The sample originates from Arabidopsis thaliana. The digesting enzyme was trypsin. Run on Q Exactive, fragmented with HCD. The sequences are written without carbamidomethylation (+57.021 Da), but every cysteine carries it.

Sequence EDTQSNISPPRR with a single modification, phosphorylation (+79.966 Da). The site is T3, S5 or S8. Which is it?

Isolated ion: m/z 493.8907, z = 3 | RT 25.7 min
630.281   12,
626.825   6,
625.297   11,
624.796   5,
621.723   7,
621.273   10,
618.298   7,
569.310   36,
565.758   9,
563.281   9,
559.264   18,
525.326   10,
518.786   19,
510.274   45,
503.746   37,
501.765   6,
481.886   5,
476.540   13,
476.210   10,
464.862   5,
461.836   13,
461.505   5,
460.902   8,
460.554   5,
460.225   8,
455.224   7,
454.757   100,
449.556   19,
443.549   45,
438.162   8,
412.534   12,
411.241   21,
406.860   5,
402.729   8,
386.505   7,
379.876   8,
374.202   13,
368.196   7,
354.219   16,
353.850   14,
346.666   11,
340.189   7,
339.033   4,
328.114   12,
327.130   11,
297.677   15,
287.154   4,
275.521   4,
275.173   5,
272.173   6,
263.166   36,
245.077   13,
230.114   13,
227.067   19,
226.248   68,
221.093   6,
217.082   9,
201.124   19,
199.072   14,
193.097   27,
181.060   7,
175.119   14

Placement on S8 fits y5++ at 346.666 and y7++ at 460.225; placement on S5 does not. The evidence from y5++ at 346.666, y7++ at 460.225 and y8++ at 503.746 fits S8 and not T3. Result: site S8, EDTQSNIS[Phospho]PPRR.

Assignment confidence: 99%
Fragment assignments: 175.119 = y1; 525.326 = y4; 263.166 = y4++; 346.666 = y5++; 460.225 = y7++; 503.746 = y8++; 618.298 = y10++; 412.534 = y10+++; 245.077 = b2; 297.677 = y5-H3PO4++; 354.219 = y6-H3PO4++; 454.757 = y8-H3PO4++; 518.786 = y9-H3PO4++; 559.264 = y9-NH3++; 569.310 = y10-H3PO4++; 626.825 = y11-H3PO4++; 227.067 = b2-H2O; 328.114 = b3-H2O; 217.082 = a2; 230.114 = internal TQ